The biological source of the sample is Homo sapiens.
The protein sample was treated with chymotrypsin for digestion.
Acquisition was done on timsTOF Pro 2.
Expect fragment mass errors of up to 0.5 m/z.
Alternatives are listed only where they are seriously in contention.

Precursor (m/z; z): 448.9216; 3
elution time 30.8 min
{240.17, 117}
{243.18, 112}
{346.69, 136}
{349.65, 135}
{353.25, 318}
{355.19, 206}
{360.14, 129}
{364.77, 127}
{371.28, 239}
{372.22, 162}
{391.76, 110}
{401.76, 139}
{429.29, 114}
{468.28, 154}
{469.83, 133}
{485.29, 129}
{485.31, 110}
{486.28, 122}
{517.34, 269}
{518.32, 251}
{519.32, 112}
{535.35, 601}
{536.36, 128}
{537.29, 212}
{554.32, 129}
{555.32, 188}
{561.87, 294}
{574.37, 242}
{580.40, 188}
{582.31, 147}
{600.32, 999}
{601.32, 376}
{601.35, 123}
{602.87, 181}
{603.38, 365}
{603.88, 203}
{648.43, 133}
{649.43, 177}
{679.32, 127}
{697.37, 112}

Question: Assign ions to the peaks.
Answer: 535.35 y4 | 648.43 y5 +I | 243.18 b2 +NK | 485.29 b4 +EL | 600.32 b5 +D | 697.37 b6 +P | 469.83 b8++ +IQ | 517.34 y4-H2O | 355.19 b3-NH3 | 468.28 b4-NH3 | 536.36 y4 isotope | 601.32 b5 isotope

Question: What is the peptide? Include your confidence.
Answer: NKELDPIQKLF
Match probability: 0.99
Not ruled out: nothing close

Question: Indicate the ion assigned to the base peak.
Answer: m/z 600.32 is identified as b5, representing the first 5 residues (NKELD), charge 1+.

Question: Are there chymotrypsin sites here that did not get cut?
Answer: Missed cleavage count: 2; located after L4 and L10.

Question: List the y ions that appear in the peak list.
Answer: y4 and y5.

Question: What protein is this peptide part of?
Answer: ATP synthase peripheral stalk subunit F6, mitochondrial (ATP5PF, P18859), residues 33 to 43.